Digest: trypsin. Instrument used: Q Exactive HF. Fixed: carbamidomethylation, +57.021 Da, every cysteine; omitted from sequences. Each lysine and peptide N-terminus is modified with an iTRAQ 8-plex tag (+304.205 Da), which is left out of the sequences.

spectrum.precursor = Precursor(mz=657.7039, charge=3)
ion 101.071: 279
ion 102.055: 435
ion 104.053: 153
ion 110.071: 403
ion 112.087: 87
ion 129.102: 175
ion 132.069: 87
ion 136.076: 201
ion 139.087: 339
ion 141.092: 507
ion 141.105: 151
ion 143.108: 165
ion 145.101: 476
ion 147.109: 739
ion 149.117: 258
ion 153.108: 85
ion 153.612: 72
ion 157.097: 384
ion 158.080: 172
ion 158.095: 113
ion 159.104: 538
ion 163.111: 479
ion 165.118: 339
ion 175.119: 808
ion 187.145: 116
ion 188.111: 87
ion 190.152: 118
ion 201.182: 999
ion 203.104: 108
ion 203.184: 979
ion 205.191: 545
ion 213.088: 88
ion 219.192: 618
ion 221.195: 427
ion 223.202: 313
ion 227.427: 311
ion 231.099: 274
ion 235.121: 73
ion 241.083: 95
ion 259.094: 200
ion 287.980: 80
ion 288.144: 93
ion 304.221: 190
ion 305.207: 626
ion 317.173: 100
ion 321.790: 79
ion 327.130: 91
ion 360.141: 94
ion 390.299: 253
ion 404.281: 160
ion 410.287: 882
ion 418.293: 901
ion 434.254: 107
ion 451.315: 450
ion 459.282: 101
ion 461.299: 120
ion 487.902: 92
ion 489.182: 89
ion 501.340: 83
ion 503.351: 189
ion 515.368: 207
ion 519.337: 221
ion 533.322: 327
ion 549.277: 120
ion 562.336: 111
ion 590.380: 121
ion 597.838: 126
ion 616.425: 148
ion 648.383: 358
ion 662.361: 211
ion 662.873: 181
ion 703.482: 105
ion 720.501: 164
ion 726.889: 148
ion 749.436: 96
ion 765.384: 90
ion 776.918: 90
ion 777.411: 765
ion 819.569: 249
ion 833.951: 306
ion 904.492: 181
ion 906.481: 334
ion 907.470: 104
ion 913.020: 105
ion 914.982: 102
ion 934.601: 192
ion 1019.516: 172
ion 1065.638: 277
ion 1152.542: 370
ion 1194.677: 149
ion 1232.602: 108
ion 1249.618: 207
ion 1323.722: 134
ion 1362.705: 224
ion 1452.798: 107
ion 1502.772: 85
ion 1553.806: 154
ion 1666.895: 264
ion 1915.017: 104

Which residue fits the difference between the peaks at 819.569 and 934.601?
Between the peaks lies a gap of 115.032, matching aspartate (D), for which the residue mass is 115.027.

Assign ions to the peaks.
y1 +R (175.12); y3 +LK (720.50); y4 +V (819.57); y4^2 (410.29); y5 +D (934.60); y6 +M (1065.64); y6^2 (533.32); y7 +E (1194.68); y7^2 (597.84); y8 +E (1323.72); y8^2 (662.36); y9^2 +E (726.89); y10 +T (1553.81); y10^2 (777.41); b1 +I (418.29); b2 +T (519.34); b3 +E (648.38); b5 +EE (906.48); b7 +MD (1152.54); y1-NH3 (158.10); y3-NH3 (703.48); y5-NH3^2 (459.28); b2-H2O (501.34); b6-H2O (1019.52); a1 (390.30); TEE internal (360.14); TEEE internal (489.18); E immonium (102.06); M immonium (104.05); R-NH3 immonium (112.09)

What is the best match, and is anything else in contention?
1. ITEEEMDVLKR (secure, 99%)

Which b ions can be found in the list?
b1, b2, b3, b5 and b7.